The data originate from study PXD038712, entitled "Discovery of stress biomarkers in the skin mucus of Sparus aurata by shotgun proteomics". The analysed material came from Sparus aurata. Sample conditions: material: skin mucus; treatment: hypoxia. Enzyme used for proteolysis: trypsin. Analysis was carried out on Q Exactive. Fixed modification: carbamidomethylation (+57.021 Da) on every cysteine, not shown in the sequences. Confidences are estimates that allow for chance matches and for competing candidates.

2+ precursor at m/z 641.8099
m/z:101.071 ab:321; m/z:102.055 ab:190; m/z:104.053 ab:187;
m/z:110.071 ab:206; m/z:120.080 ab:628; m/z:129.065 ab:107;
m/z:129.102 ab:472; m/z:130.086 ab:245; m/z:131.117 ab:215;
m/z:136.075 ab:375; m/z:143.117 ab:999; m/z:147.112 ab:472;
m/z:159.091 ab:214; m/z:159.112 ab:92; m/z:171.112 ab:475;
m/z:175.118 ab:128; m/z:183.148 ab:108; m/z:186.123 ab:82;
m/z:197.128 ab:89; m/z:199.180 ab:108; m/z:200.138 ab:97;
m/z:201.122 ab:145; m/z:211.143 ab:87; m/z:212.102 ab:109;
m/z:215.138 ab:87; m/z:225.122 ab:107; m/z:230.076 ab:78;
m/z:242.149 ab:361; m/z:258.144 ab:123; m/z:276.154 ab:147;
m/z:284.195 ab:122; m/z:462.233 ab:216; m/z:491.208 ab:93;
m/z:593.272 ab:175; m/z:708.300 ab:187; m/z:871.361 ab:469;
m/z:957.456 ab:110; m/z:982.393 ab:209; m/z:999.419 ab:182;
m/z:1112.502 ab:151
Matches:
  GILQYDMWEK - 99%
Chemical formula: C59H87N13O17S | Theoretical neutral mass: 1281.6064 Da | Precursor mass error: -0.9 ppm | Intensity explained: 71% | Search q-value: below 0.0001 | Source protein: Ribonucleoside-diphosphate reductase (RRM1, A0A671VWQ9) | Protein positions: 560-569 | Residues the ladder does not order: G1-I2
Matched peaks: 147.112 is y1, 276.154 is y2, 462.233 is y3, 593.272 is y4, 708.300 is y5, 871.361 is y6, 999.419 is y7, 1112.502 is y8, 171.112 is b2, 284.195 is b3, 129.102 is y1-H2O, 130.086 is y1-NH3, 258.144 is y2-H2O, 982.393 is y7-NH3, 491.208 is y7-H2O(2+), 143.117 is a2, 242.149 is LQ internal, 101.071 is imm(Q), 102.055 is imm(E), 104.053 is imm(M), 136.075 is imm(Y), 159.091 is imm(W)